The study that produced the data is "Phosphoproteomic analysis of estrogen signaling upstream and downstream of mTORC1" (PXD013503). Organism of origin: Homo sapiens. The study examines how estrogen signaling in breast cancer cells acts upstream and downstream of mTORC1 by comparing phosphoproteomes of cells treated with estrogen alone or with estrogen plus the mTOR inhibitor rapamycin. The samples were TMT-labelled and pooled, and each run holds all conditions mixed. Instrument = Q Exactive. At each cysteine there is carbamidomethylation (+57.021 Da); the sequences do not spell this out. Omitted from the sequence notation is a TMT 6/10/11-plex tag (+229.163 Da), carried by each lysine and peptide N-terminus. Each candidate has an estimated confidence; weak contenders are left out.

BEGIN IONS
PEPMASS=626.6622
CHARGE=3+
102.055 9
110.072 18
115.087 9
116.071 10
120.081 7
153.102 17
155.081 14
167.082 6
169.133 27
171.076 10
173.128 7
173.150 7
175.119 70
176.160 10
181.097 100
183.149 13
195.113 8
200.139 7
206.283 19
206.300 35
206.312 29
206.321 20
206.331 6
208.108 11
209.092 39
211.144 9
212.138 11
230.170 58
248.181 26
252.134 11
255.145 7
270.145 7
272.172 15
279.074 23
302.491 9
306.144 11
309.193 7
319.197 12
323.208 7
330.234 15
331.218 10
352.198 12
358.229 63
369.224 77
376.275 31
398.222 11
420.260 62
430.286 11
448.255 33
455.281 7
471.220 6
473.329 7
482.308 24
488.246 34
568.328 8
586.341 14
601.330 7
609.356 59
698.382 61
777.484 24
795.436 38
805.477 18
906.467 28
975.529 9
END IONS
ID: QPPGPVPT[+79.9663]PPLPSER, 99%
Mods: phosphorylation on T8 | Cleavages seen: 9 of 14 | Protein match: ARF GTPase-activating protein GIT1 (GIT1, Q9Y2X7) | Protein positions: 473-487 | Taxon: Homo sapiens | Stretches of unproven order: P3-G4, P5-V6, P7-T8, P12-E14
Interpreted peaks: {"102.06": "E immonium", "175.12": "y1", "230.17": "tag ion", "252.13": "int(PPG)", "330.23": "a1", "358.23": "b1", "398.22": "y7²⁺", "448.26": "int(PPGPV)", "455.28": "b2", "471.22": "y4-NH3", "488.25": "y4", "601.33": "y5", "609.36": "b4", "698.38": "y6", "777.48": "a6", "795.44": "y7", "805.48": "b6", "975.53": "y9-H3PO4"}